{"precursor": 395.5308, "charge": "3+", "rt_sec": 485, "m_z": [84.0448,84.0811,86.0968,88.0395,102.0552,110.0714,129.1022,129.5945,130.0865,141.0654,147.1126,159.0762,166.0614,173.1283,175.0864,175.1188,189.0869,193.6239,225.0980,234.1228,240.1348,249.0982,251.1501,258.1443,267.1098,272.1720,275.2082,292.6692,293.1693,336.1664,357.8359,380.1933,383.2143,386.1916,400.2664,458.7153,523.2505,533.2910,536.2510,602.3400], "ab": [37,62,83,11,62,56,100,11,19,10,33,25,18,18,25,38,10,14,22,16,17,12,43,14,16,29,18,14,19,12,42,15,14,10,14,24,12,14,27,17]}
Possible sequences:
  LHEE[Methyl]EEEKK | more likely than not, 80%
  LHEEE[Methyl]EEKK | less likely, 5%
Localization is not certain.
Protein's organism: Bos taurus
Observed mass: 1183.571 Da
Annotated peaks, taking the likeliest candidate: imm E-H2O = 84.0448, imm K-NH3 = 84.0811, imm L/I = 86.0968, imm E = 102.0552, imm H = 110.0714, y(1)-H2O = 129.1022, y(2)-NH3++ = 129.5945, y(1)-NH3 = 130.0865, y(1) = 147.1126, y(3)-H2O++ = 193.6239, b(2) = 251.1501, y(4)-H2O++ = 258.1443, y(2) = 275.2082, y(8)+++ = 357.8359, b(3) = 380.1933, y(7)-H2O++ = 458.7153, b(4) = 523.2505, y(4) = 533.2910, y(8)++ = 536.2510

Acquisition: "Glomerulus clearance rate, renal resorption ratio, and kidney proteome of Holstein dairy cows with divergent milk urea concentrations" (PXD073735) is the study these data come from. The sample comes from Bos taurus. The study asks why Holstein dairy cows with high milk urea concentrations have lower renal clearance of urea, uric acid and creatinine. It compares renal clearance and the kidney cortex and medulla proteome of 9 high-milk-urea cows with 9 low-milk-urea cows kept on the same diet. Conditions of this sample: strain: German Holstein; material: kidney cortex and medulla; medium: total mixed ration, 15% crude protein. The digest was prepared with trypsin. The peptides were measured on Q Exactive HF.